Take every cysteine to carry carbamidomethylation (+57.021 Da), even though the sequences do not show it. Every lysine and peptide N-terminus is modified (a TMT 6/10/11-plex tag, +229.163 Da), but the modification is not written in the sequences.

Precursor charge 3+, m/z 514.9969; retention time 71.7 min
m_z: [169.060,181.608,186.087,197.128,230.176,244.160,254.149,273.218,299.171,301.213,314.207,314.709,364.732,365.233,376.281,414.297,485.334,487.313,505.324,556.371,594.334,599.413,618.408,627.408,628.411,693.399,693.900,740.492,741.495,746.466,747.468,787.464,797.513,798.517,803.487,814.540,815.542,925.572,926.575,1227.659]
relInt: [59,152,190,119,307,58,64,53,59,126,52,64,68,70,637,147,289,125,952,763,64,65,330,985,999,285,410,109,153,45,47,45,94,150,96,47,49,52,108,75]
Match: ALAAALGQIEK (very strong)
Molecular formula: C64[13C]8H125N15[15N]2O19 | Error: +9.2 ppm | Share of listed intensity explained: 58% | Backbone bonds with an ion: 10 of 10 | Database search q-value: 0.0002 | Taxon: Escherichia coli | Order not fixed by the main ion series: none
Identified fragments: y2-H2O^2 244.160, a1 273.218, b1 301.213, y4-H2O^2 364.732, y1 376.281, b2 414.297, b3 485.334, y2-H2O 487.313, y2 505.324, b4 556.371, a5 599.413, y3 618.408, b5 627.408, b6 740.492, y4 746.466, b7 797.513, y5 803.487, b8 925.572

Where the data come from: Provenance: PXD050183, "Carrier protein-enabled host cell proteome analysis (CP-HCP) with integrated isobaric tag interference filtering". Sample: Escherichia coli. Experimental condition: strain: DH5-alpha; material: cell lysate digest; medium: LB broth. Proteins were subjected to digestion with trypsin. Fragmentation was carried out by HCD, with Orbitrap Fusion as the instrument.